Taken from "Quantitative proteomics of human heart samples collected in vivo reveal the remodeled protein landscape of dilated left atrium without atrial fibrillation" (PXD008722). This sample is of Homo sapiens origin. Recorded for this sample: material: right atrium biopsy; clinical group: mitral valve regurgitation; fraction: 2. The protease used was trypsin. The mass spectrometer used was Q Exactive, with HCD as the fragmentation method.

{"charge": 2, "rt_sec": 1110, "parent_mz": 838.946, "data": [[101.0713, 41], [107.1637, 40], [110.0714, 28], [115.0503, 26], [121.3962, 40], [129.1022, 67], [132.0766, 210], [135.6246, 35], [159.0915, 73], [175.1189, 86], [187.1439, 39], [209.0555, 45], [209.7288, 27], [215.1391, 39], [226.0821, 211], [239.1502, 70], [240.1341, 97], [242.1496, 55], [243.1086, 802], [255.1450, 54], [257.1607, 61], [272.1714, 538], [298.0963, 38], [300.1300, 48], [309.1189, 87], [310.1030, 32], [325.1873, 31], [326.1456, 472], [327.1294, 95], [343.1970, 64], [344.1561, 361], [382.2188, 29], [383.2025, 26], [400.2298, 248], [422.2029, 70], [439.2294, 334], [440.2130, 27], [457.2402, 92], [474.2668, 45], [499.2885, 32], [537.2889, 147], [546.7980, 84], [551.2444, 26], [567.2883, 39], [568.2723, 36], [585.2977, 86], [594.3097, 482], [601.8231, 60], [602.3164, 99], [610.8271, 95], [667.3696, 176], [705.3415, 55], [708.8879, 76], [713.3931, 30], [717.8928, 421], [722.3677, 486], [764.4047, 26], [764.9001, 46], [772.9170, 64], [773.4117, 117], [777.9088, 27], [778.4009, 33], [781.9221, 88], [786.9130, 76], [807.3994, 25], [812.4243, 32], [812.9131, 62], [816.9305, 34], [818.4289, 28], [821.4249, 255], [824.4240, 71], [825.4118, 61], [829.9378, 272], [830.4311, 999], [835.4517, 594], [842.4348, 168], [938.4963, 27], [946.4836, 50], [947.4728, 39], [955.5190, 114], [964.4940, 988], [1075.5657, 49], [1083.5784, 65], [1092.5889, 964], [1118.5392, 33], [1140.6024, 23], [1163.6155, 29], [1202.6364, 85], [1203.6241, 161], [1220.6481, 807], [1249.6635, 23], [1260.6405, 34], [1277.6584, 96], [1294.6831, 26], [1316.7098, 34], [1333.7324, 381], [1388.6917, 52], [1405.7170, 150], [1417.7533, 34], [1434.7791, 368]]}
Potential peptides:
  NQTLQKEIQGHQPR	99%
Elemental formula: C70H117N25O23; Calculated mass: 1675.8754 Da; Bonds covered: 13 of 13; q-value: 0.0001; Protein match: Spectrin beta chain, non-erythrocytic 1 (SPTBN1, Q01082); Residues: 1527-1540; Protein's organism: Homo sapiens; Residues whose order the peaks leave open: none
Peak annotations: prec-NH3 2+ = 830.43, y8 = 964.49, y9 = 1092.59, y10 = 1220.65, b2 = 243.11, y7 = 835.45, y2 = 272.17, y6 = 722.37, y5 = 594.31, b3-H2O = 326.15, y12 2+ = 717.89, y11 = 1333.73, y12 = 1434.78, b3 = 344.16, b4-H2O = 439.23, prec-H2O 2+ = 829.94, y3 = 400.23, b2-NH3 = 226.08, y11 2+ = 667.37, b7 = 842.43, y10-NH3 = 1203.62, b12 = 1405.72, y4 = 537.29, y13-NH3 2+ = 773.41, b8 = 955.52, y10-NH3 2+ = 602.32, b11 = 1277.66, y10 2+ = 610.83, b3-NH3 = 327.13, b4 = 457.24, y13 2+ = 781.92, b5 = 585.30, y1 = 175.12, y10-H2O = 1202.64, y9 2+ = 546.80, y12-H2O 2+ = 708.89, b7-H2O = 824.42, b9 = 1083.58, internal QTL = 343.20, y13-H2O 2+ = 772.92, internal QK = 257.16, b7-NH3 = 825.41, y10-H2O 2+ = 601.82, y6-NH3 = 705.34, internal LQ = 242.15, y2-NH3 = 255.15, b12-NH3 = 1388.69, y8-H2O = 946.48, y9-NH3 = 1075.57, immonium Q = 101.07, internal TL = 215.14, y8-NH3 = 947.47, b5-H2O = 567.29, internal TL-CO = 187.14, b5-NH3 = 568.27, b11-NH3 = 1260.64, y11-NH3 = 1316.71, y12-NH3 = 1417.75, internal LQKE = 499.29, internal QTL-H2O = 325.19, b6 = 713.39, y3-H2O = 382.22, immonium H = 110.07, y7-NH3 = 818.43, b8-NH3 = 938.50, b4-NH3 = 440.21, y3-NH3 = 383.20, b10 = 1140.60, a11 = 1249.66